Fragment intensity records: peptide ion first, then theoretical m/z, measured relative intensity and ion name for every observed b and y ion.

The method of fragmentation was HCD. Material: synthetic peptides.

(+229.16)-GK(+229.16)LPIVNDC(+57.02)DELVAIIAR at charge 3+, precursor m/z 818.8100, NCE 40
<peak mz="175.119" i="89"/> (y1)
<peak mz="246.156" i="7"/> (y2)
<peak mz="287.192" i="10"/> (b1)
<peak mz="322.728" i="25"/> (b2²⁺)
<peak mz="359.240" i="16"/> (y3)
<peak mz="379.270" i="100"/> (b3²⁺)
<peak mz="427.797" i="19"/> (b4²⁺)
<peak mz="472.324" i="16"/> (y4)
<peak mz="484.339" i="80"/> (b5²⁺)
<peak mz="533.873" i="31"/> (b6²⁺)
<peak mz="543.361" i="36"/> (y5)
<peak mz="590.895" i="23"/> (b7²⁺)
<peak mz="642.430" i="26"/> (y6)
<peak mz="644.450" i="24"/> (b2)
<peak mz="648.408" i="36"/> (b8²⁺)
<peak mz="755.514" i="29"/> (y7)
<peak mz="757.534" i="22"/> (b3)
<peak mz="785.937" i="32"/> (b10²⁺)
<peak mz="850.458" i="54"/> (b11²⁺)
<peak mz="884.556" i="44"/> (y8)
<peak mz="907.000" i="20"/> (b12²⁺)
<peak mz="956.534" i="16"/> (b13²⁺)
<peak mz="967.670" i="14"/> (b5)
<peak mz="999.583" i="13"/> (y9)
<peak mz="1159.614" i="33"/> (y10)
<peak mz="1274.641" i="13"/> (y11)
<peak mz="1388.684" i="15"/> (y12)
<peak mz="1487.752" i="10"/> (y13)
<peak mz="1697.889" i="14"/> (y15)

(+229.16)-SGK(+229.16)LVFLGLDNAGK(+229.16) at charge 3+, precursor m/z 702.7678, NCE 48
<peak mz="317.202" i="17"/> (b1)
<peak mz="366.244" i="51"/> (b3²⁺)
<peak mz="374.224" i="11"/> (b2)
<peak mz="376.276" i="38"/> (y1)
<peak mz="422.786" i="100"/> (b4²⁺)
<peak mz="433.297" i="69"/> (y2)
<peak mz="472.321" i="93"/> (b5²⁺)
<peak mz="504.334" i="32"/> (y3)
<peak mz="545.855" i="49"/> (b6²⁺)
<peak mz="602.397" i="13"/> (b7²⁺)
<peak mz="618.377" i="35"/> (y4)
<peak mz="630.908" i="17"/> (b8²⁺)
<peak mz="687.450" i="17"/> (b9²⁺)
<peak mz="731.482" i="23"/> (b3)
<peak mz="733.404" i="16"/> (y5)
<peak mz="744.963" i="6"/> (b10²⁺)
<peak mz="844.566" i="16"/> (b4)
<peak mz="846.488" i="4"/> (y6)
<peak mz="903.510" i="12"/> (y7)
<peak mz="943.634" i="11"/> (b5)
<peak mz="1016.594" i="4"/> (y8)
<peak mz="1090.703" i="4"/> (b6)
<peak mz="1163.662" i="4"/> (y9)
<peak mz="1203.786" i="2"/> (b7)

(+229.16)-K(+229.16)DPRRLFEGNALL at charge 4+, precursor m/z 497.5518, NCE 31
<peak mz="132.102" i="13"/> (y1)
<peak mz="245.186" i="2"/> (y2)
<peak mz="351.731" i="100"/> (b2²⁺)
<peak mz="500.973" i="1"/> (b8³⁺)
<peak mz="557.995" i="21"/> (b10³⁺)
<peak mz="581.674" i="59"/> (b11³⁺)
<peak mz="619.368" i="19"/> (b12³⁺)
<peak mz="643.372" i="47"/> (y11²⁺)
<peak mz="702.455" i="40"/> (b2)
<peak mz="836.488" i="2"/> (b10²⁺)
<peak mz="872.007" i="2"/> (b11²⁺)

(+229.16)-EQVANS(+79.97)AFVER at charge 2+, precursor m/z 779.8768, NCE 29
<peak mz="175.119" i="100"/> (y1)
<peak mz="304.162" i="22"/> (y2)
<peak mz="359.213" i="59"/> (b1)
<peak mz="403.230" i="23"/> (y3)
<peak mz="487.271" i="51"/> (b2)
<peak mz="550.298" i="20"/> (y4)
<peak mz="586.340" i="45"/> (b3)
<peak mz="621.336" i="65"/> (y5)
<peak mz="657.377" i="34"/> (b4)
<peak mz="771.420" i="40"/> (b5)

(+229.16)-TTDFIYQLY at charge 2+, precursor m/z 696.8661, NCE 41
<peak mz="182.081" i="8"/> (y1)
<peak mz="295.165" i="3"/> (y2)
<peak mz="331.218" i="4"/> (b1)
<peak mz="432.266" i="3"/> (b2)
<peak mz="547.292" i="92"/> (b3)
<peak mz="694.361" i="100"/> (b4)
<peak mz="807.445" i="60"/> (b5)
<peak mz="970.508" i="11"/> (b6)
<peak mz="1098.567" i="3"/> (b7)

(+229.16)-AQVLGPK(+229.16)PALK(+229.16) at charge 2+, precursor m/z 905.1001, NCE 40
<peak mz="301.207" i="41"/> (b1)
<peak mz="376.276" i="36"/> (y1)
<peak mz="429.266" i="100"/> (b2)
<peak mz="489.360" i="15"/> (y2)
<peak mz="528.334" i="55"/> (b3)
<peak mz="556.384" i="6"/> (y6²⁺)
<peak mz="560.397" i="3"/> (y3)
<peak mz="576.879" i="7"/> (b7²⁺)
<peak mz="584.895" i="8"/> (y7²⁺)
<peak mz="641.418" i="32"/> (b4)
<peak mz="657.450" i="65"/> (y4)
<peak mz="698.440" i="19"/> (b5)
<peak mz="1014.708" i="5"/> (y5)
<peak mz="1111.760" i="8"/> (y6)
<peak mz="1152.750" i="8"/> (b7)
<peak mz="1168.782" i="13"/> (y7)
<peak mz="1281.866" i="5"/> (y8)

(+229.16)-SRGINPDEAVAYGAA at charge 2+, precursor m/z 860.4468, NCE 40
<peak mz="161.092" i="9"/> (y2)
<peak mz="218.114" i="4"/> (y3)
<peak mz="317.202" i="2"/> (b1)
<peak mz="381.177" i="1"/> (y4)
<peak mz="473.303" i="4"/> (b2)
<peak mz="485.269" i="86"/> (b7²⁺)
<peak mz="530.325" i="2"/> (b3)
<peak mz="549.791" i="100"/> (b8²⁺)
<peak mz="585.309" i="82"/> (b9²⁺)
<peak mz="634.843" i="29"/> (b10²⁺)
<peak mz="643.409" i="2"/> (b4)
<peak mz="670.362" i="10"/> (b11²⁺)
<peak mz="757.452" i="10"/> (b5)
<peak mz="854.505" i="1"/> (b6)
<peak mz="969.531" i="20"/> (b7)
<peak mz="1098.574" i="13"/> (b8)
<peak mz="1169.611" i="12"/> (b9)
<peak mz="1268.680" i="3"/> (b10)
<peak mz="1339.717" i="3"/> (b11)

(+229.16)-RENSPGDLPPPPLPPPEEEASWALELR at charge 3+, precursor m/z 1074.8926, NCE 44
<peak mz="175.119" i="21"/> (y1)
<peak mz="288.203" i="24"/> (y2)
<peak mz="315.182" i="2"/> (b3²⁺)
<peak mz="358.698" i="2"/> (b4²⁺)
<peak mz="386.271" i="8"/> (b1)
<peak mz="417.246" i="2"/> (y3)
<peak mz="435.735" i="6"/> (b6²⁺)
<peak mz="493.249" i="84"/> (b7²⁺)
<peak mz="515.314" i="2"/> (b2)
<peak mz="549.791" i="13"/> (b8²⁺)
<peak mz="598.317" i="35"/> (b9²⁺)
<peak mz="601.367" i="9"/> (y5)
<peak mz="629.357" i="5"/> (b3)
<peak mz="646.843" i="9"/> (b10²⁺)
<peak mz="695.370" i="4"/> (b11²⁺)
<peak mz="716.389" i="5"/> (b4)
<peak mz="763.878" i="7"/> (y13²⁺)
<peak mz="787.446" i="7"/> (y6)
<peak mz="870.463" i="9"/> (b6)
<peak mz="874.478" i="12"/> (y7)
<peak mz="945.515" i="17"/> (y8)
<peak mz="985.490" i="100"/> (b7)
<peak mz="1098.574" i="12"/> (b8)
<peak mz="1195.627" i="3"/> (b9)
<peak mz="1203.600" i="12"/> (y10)
<peak mz="1332.643" i="8"/> (y11)
<peak mz="1429.696" i="19"/> (y12)
<peak mz="1526.749" i="11"/> (y13)
<peak mz="1623.801" i="11"/> (y14)

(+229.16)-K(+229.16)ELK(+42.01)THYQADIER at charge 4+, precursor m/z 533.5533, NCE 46
<peak mz="175.119" i="82"/> (y1)
<peak mz="294.218" i="5"/> (b1²⁺)
<peak mz="304.162" i="13"/> (y2)
<peak mz="358.739" i="62"/> (b2²⁺)
<peak mz="367.574" i="4"/> (b5³⁺)
<peak mz="413.260" i="10"/> (b6³⁺)
<peak mz="415.281" i="40"/> (b3²⁺)
<peak mz="417.246" i="80"/> (y3)
<peak mz="467.615" i="2"/> (b7³⁺)
<peak mz="500.334" i="100"/> (b4²⁺)
<peak mz="510.301" i="6"/> (b8³⁺)
<peak mz="516.249" i="3"/> (y8²⁺)
<peak mz="532.273" i="15"/> (y4)
<peak mz="550.858" i="41"/> (b5²⁺)
<peak mz="572.322" i="4"/> (b10³⁺)
<peak mz="587.428" i="6"/> (b1)
<peak mz="603.310" i="35"/> (y5)
<peak mz="619.387" i="13"/> (b6²⁺)
<peak mz="716.471" i="7"/> (b2)
<peak mz="731.368" i="26"/> (y6)
<peak mz="829.555" i="7"/> (b3)
<peak mz="894.432" i="22"/> (y7)
<peak mz="999.660" i="5"/> (b4)
<peak mz="1031.490" i="3"/> (y8)
<peak mz="1100.708" i="3"/> (b5)
<peak mz="1132.538" i="2"/> (y9)

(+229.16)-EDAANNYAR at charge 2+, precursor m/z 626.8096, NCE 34
<peak mz="175.119" i="77"/> (y1)
<peak mz="246.156" i="7"/> (y2)
<peak mz="359.213" i="26"/> (b1)
<peak mz="409.219" i="8"/> (y3)
<peak mz="474.240" i="89"/> (b2)
<peak mz="523.262" i="8"/> (y4)
<peak mz="545.277" i="26"/> (b3)
<peak mz="616.314" i="32"/> (b4)
<peak mz="637.305" i="5"/> (y5)
<peak mz="708.342" i="11"/> (y6)
<peak mz="730.357" i="38"/> (b5)
<peak mz="779.379" i="100"/> (y7)
<peak mz="844.400" i="75"/> (b6)
<peak mz="894.406" i="36"/> (y8)
<peak mz="1007.463" i="27"/> (b7)
<peak mz="1078.500" i="33"/> (b8)

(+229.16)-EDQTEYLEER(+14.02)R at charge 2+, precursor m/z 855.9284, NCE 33
<peak mz="175.119" i="100"/> (y1)
<peak mz="345.236" i="27"/> (y2)
<peak mz="359.213" i="16"/> (b1)
<peak mz="474.240" i="60"/> (b2)
<peak mz="602.298" i="10"/> (b3)
<peak mz="603.321" i="4"/> (y4)
<peak mz="619.312" i="56"/> (y9²⁺)
<peak mz="676.826" i="23"/> (y10²⁺)
<peak mz="703.346" i="5"/> (b4)
<peak mz="768.873" i="38"/> (b10²⁺)
<peak mz="832.389" i="38"/> (b5)
<peak mz="879.468" i="11"/> (y6)
<peak mz="995.452" i="17"/> (b6)
<peak mz="1008.511" i="5"/> (y7)
<peak mz="1108.536" i="15"/> (b7)
<peak mz="1109.559" i="7"/> (y8)
<peak mz="1237.579" i="44"/> (b8)
<peak mz="1366.621" i="20"/> (b9)
<peak mz="1536.738" i="25"/> (b10)

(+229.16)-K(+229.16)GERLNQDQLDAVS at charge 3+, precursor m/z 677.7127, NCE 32
<peak mz="106.050" i="5"/> (y1)
<peak mz="205.118" i="17"/> (y2)
<peak mz="294.218" i="2"/> (b1²⁺)
<peak mz="465.300" i="2"/> (b4²⁺)
<peak mz="578.864" i="5"/> (b6²⁺)
<peak mz="642.893" i="5"/> (b7²⁺)
<peak mz="700.407" i="49"/> (b8²⁺)
<peak mz="764.436" i="34"/> (b9²⁺)
<peak mz="820.978" i="7"/> (b10²⁺)
<peak mz="878.491" i="100"/> (b11²⁺)
<peak mz="914.010" i="49"/> (b12²⁺)

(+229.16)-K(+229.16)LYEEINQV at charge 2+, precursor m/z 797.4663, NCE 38
<peak mz="118.086" i="1"/> (y1)
<peak mz="246.145" i="4"/> (y2)
<peak mz="360.188" i="2"/> (y3)
<peak mz="496.813" i="30"/> (b4²⁺)
<peak mz="561.334" i="100"/> (b5²⁺)
<peak mz="587.428" i="13"/> (b1)
<peak mz="617.876" i="23"/> (b6²⁺)
<peak mz="674.897" i="34"/> (b7²⁺)
<peak mz="700.512" i="6"/> (b2)
<peak mz="738.927" i="8"/> (b8²⁺)
<peak mz="863.576" i="5"/> (b3)
<peak mz="992.618" i="9"/> (b4)
<peak mz="1121.661" i="18"/> (b5)
<peak mz="1234.745" i="4"/> (b6)
<peak mz="1348.788" i="5"/> (b7)

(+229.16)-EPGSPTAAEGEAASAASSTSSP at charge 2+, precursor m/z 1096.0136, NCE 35
<peak mz="116.071" i="15"/> (y1)
<peak mz="203.103" i="12"/> (y2)
<peak mz="359.213" i="100"/> (b1)
<peak mz="513.287" i="9"/> (b3)
<peak mz="600.319" i="80"/> (b4)
<peak mz="798.419" i="28"/> (b6)
<peak mz="869.457" i="76"/> (b7)
<peak mz="940.494" i="86"/> (b8)
<peak mz="1069.536" i="65"/> (b9)
<peak mz="1126.558" i="19"/> (b10)
<peak mz="1255.600" i="38"/> (b11)
<peak mz="1326.637" i="35"/> (b12)
<peak mz="1397.675" i="27"/> (b13)
<peak mz="1484.707" i="9"/> (b14)